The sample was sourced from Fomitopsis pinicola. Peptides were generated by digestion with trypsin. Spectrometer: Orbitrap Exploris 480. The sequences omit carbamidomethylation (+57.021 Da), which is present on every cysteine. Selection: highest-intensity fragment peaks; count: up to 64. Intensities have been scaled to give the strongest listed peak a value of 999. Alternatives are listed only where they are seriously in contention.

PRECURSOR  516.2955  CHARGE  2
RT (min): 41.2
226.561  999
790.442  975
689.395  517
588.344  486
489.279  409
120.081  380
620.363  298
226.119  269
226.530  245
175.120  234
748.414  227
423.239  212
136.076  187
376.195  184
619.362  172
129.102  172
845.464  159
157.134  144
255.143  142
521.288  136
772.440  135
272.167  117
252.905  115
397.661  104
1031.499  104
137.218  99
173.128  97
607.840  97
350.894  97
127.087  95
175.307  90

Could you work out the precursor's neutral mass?
M = (m/z − 1.00728) × 2 = 1030.576 Da.

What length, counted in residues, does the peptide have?
Number of residues: 10.

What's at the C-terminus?
Arginine, written R.

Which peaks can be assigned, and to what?
* 175.120 = y1 +R
* 376.195 = y3 +NS
* 489.279 = y4 +L
* 588.344 = y5 +V
* 689.395 = y6 +T
* 790.442 = y7 +T
* 772.440 = y7-H2O

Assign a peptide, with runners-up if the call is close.
AGITTVLNSR (confidence 0.99)

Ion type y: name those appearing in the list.
y1, y3, y4, y5, y6 and y7.

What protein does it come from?
DNA replication licensing factor MCM5 (DAEQUDRAFT_753584, A0A165UH13, Daedalea quercina), residues 482 to 491; the same sequence is also encoded elsewhere (other genes: 1).

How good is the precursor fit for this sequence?
-0.6 ppm, based on a calculated m/z of 516.2958.